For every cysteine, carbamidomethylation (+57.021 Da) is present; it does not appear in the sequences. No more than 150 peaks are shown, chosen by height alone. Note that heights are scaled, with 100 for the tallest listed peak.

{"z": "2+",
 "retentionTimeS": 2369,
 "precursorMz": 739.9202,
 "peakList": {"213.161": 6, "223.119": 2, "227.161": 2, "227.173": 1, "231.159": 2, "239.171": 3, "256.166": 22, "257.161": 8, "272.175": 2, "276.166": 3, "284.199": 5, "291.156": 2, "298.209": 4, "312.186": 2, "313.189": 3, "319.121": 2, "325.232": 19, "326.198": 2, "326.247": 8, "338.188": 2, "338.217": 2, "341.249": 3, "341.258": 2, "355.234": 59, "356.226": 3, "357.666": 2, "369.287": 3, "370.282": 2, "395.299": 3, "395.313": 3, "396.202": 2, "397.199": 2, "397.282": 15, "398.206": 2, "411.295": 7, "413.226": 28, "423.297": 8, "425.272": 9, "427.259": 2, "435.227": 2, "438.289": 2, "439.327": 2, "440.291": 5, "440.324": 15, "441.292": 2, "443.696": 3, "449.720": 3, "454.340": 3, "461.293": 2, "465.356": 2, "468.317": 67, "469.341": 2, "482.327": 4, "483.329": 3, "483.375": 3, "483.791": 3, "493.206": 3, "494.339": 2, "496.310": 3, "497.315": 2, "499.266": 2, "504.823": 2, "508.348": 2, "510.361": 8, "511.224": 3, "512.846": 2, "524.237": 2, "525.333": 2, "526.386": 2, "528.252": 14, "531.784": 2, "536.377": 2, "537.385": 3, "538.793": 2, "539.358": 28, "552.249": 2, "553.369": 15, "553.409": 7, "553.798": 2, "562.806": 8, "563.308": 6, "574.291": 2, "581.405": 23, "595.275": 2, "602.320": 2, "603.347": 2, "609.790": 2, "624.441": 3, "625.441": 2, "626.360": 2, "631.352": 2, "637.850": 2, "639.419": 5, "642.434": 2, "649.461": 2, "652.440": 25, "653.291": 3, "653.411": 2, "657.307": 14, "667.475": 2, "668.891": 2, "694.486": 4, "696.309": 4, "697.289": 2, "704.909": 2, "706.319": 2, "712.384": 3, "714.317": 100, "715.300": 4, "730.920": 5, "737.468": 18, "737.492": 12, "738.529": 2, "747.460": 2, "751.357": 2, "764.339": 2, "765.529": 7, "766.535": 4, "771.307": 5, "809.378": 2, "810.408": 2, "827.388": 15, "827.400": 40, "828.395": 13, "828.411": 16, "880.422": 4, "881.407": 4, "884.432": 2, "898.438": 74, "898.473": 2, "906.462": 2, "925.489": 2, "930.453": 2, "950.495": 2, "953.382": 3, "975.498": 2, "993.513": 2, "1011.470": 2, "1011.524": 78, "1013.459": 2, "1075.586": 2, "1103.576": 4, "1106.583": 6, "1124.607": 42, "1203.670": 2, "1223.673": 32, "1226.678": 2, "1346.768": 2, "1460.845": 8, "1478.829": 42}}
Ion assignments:
714.317  y6
1011.524  y9
898.438  y8
468.317  b5
355.234  b4
1478.829  p
1124.607  y10
827.400  y7
1223.673  y11
413.226  y3
652.440  b7
581.405  b6
256.166  b3
397.282  internal-AIVL
440.324  a5
528.252  y4
562.806  y10++
765.529  b8
553.409  a6
411.295  internal-LLAL
213.161  internal-IV
563.308  y10++ isotope
284.199  internal-AIV
730.920  p-H2O++
766.535  b8 isotope
881.407  y8-NH3
880.422  y8-H2O
696.309  y6-H2O
276.166  y2
511.224  y4-NH3
449.720  y8++
624.441  a7
439.327  internal-IVLL
1203.670  b12
396.202  y3-NH3
697.289  y6-NH3
993.513  y9-H2O
625.441  a7 isotope
553.798  y10-H2O++
Best hit: AAIVLLALGEDHTR (0.99)
Calculated monoisotopic mass: 1477.8253 Da
Backbone bonds with an ion: 9 of 13
Taxon: Caulobacter vibrioides
Neutral mass: 1477.826 Da

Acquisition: Sample: Caulobacter vibrioides NA1000. Recorded for this sample: strain: NA1000; material: whole cells. The protein sample was treated with trypsin for digestion. For these measurements the instrument was timsTOF Pro.